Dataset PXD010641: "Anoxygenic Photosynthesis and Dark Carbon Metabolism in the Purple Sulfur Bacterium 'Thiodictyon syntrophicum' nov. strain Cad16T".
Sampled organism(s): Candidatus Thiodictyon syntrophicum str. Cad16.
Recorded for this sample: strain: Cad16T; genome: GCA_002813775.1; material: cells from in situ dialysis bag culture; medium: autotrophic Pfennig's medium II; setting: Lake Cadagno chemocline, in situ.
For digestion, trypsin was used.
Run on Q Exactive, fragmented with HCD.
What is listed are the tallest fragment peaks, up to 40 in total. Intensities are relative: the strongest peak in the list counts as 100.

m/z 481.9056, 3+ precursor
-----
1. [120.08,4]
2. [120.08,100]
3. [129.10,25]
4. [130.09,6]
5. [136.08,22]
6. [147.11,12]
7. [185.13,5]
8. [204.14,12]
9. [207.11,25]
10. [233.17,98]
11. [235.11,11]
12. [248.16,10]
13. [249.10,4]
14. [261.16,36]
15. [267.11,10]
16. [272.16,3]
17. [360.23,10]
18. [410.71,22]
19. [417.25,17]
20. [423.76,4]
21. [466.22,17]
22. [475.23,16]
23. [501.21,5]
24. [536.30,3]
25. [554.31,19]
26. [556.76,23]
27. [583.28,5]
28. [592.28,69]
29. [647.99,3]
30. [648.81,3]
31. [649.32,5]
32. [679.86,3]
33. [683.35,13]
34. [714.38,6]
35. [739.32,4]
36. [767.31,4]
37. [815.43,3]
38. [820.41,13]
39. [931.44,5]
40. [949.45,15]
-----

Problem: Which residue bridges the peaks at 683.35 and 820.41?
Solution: Observed 137.06, residue mass 137.06, matched to histidine (H).

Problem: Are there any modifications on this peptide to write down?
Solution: No modification to report.

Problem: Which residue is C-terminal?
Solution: Lysine (K)

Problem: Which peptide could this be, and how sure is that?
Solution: FIAYEHEHGVGGK (confident)

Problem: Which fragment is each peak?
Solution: imm(F) = 120.08; y1-H2O = 129.10; y1-NH3 = 130.09; imm(Y) = 136.08; y1 = 147.11; int(IA) = 185.13; y2 = 204.14; int(AY-CO) = 207.11; a2 = 233.17; int(AY) = 235.11; int(EH-H2O) = 249.10; int(EH) = 267.11; y4 = 360.23; y8(2+) = 410.71; y5 = 417.25; y9-H2O(2+) = 466.22; y9(2+) = 475.23; int(AYEH) = 501.21; y6 = 554.31; y10(2+) = 556.76; b10-H2O(2+) = 583.28; b10(2+) = 592.28; y7 = 683.35; y8 = 820.41; y9-H2O = 931.44; y9 = 949.45

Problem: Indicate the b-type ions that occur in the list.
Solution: b10.

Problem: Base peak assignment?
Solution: The identity of the m/z 120.08 peak is imm(F): the immonium ion of phenylalanine.

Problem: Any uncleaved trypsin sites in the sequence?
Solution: Missed sites: 0.

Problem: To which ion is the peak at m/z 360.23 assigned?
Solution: The annotation at m/z 360.23 is y4, which stands for the last 4 residues (VGGK), charge 1+.